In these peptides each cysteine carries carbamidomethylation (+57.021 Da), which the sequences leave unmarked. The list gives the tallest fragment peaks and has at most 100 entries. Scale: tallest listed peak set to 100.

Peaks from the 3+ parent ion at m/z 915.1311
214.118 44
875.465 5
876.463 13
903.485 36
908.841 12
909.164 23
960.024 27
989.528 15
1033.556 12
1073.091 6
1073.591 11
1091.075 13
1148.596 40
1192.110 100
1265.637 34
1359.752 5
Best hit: GGVFSDDFIDAFIELKSEEEIKVR
Reliability: 90%
Competing matches: none found
Chemical formula: C124H191N29O41
Precursor error: -1.4 ppm
Intensity explained: 82%
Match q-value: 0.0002
Protein's organism: Pseudomonas putida
Observed mass: 2742.371 Da
Explained peaks:
989.528 → y8
1359.752 → y11 +ELK
903.485 → y15++
960.024 → y16++ +I
1033.556 → y17++ +F
1091.075 → y18++ +D
1148.596 → y19++ +D
1192.110 → y20++ +S
1265.637 → y21++ +F
214.118 → b3 +GGV

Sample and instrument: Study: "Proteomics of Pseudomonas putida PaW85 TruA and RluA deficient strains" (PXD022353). The sample was obtained from Pseudomonas putida KT2440. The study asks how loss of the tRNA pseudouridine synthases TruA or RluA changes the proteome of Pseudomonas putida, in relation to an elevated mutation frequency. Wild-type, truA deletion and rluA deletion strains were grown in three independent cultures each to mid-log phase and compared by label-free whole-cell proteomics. The sample: strain: PaW85 (KT2440 isogenic); material: whole cells; genotype: rluA deletion; medium: M9 glucose + casamino acids; time: mid-log phase. The proteins had been digested by trypsin. Tandem mass spectra were obtained on LTQ Orbitrap XL.